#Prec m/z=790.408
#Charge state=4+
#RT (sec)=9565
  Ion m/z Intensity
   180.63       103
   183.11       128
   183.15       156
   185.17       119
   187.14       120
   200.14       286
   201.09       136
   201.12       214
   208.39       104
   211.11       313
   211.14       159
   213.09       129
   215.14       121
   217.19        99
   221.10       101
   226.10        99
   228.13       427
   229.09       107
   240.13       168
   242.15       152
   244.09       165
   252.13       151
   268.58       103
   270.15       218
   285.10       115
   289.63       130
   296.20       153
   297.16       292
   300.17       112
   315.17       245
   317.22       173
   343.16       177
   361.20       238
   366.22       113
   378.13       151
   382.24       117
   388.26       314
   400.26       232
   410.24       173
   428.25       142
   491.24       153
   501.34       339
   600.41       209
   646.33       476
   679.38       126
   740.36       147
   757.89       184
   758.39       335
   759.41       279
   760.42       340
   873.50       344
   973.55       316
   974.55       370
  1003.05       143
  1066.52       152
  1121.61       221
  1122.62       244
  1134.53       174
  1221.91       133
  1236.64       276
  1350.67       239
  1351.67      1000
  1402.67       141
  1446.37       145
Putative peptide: LGGSLPATLYAQYAHNTALN(deam)SDNNAVLAGLK
Match confidence: 25%
Runners-up: LGGSLPATLYAQYAHN(deam)TALNSDNNAVLAGLK, probability 20%; LGGSLPATLYAQYAHNTALNSDN(deam)NAVLAGLK, probability 20%; LGGSLPATLYAQYAHNTALNSDNN(deam)AVLAGLK, probability 15%; another sequence or form, probability 20%
Observed mass: 3157.603 Da
Annotated peaks for the first candidate: 228.13 b3, 501.34 y5, 388.26 y4, 297.16 b4-H2O, 200.14 a3, 315.17 b4, 400.26 a5, 270.15 internal-PAT, 600.41 y6, 317.22 y3, 410.24 b5-H2O, 242.15 internal-LAG, 252.13 internal-PAT-H2O, 428.25 b5, 679.38 b8-H2O

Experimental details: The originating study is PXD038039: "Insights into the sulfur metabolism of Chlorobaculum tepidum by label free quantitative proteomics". Organism: Chlorobaculum tepidum TLS. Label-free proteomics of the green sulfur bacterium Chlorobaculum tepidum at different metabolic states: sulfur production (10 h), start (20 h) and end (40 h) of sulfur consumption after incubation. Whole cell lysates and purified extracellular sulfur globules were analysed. Experimental condition: material: whole cell lysate; time: 20 hours post incubation. Peptides were produced with trypsin as the protease. The fragmentation method was HCD.